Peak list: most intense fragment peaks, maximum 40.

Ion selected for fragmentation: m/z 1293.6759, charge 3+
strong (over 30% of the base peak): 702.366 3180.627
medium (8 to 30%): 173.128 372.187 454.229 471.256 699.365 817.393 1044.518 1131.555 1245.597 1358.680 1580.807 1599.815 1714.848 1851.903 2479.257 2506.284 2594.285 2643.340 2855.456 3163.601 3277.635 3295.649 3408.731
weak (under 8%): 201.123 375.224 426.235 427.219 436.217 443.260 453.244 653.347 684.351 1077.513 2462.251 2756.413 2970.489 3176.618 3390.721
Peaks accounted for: [(375.224, "y3"), (702.366, "y6"), (817.393, "y7"), (1044.518, "y9"), (1131.555, "y10"), (1245.597, "y11"), (1358.680, "y12"), (1599.815, "y14"), (1714.848, "y15"), (1851.903, "y16"), (2506.284, "y23"), (2643.340, "y24"), (2756.413, "y25"), (2855.456, "y26"), (2970.489, "y27"), (3180.627, "y29"), (3295.649, "y30"), (3408.731, "y31"), (201.123, "b2"), (372.187, "b4"), (471.256, "b5"), (699.365, "b7"), (684.351, "y6-H2O"), (3163.601, "y29-NH3"), (3277.635, "y30-H2O"), (3390.721, "y31-H2O"), (453.244, "b5-H2O"), (454.229, "b5-NH3"), (1580.807, "b30-NH3 2+"), (173.128, "a2"), (443.260, "a5"), (427.219, "int(LDPT)")]
Likeliest peptide: SLGNVIDPLDVIHGVSLQGLHDQLLNSNLDPTEVEK
Confidence in the match: 99%
Lower-ranked matches: none close
Theoretical neutral mass: 3878.0062 Da; Intensity explained: 88%; Bond coverage: 20 of 35; Stretches of unproven order: S1-L2, G3-N4, P8-L9, G14-L20, Q23-L24, N28-L29, P31-E33, V34-K36

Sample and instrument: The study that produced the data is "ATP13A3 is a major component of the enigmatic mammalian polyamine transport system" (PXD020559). The sample material stems from Cricetulus griseus. The study asks why mutant Chinese hamster ovary cells (CHO-MG) take up less polyamine and resist the polyamine synthesis inhibitor MGBG. Label-free membrane proteomics compared four biological replicates each of wild-type CHO and CHO-MG cells, alongside genome sequencing and knockdown or complementation of ATP13A3. Experimental condition: strain: CHO cells; material: cells; extract: membrane fraction. Digest: trypsin. MS/MS acquired on Q Exactive HF. Peaks come from MaxQuant's processed lists, in which most multiply charged fragments are given as 1+.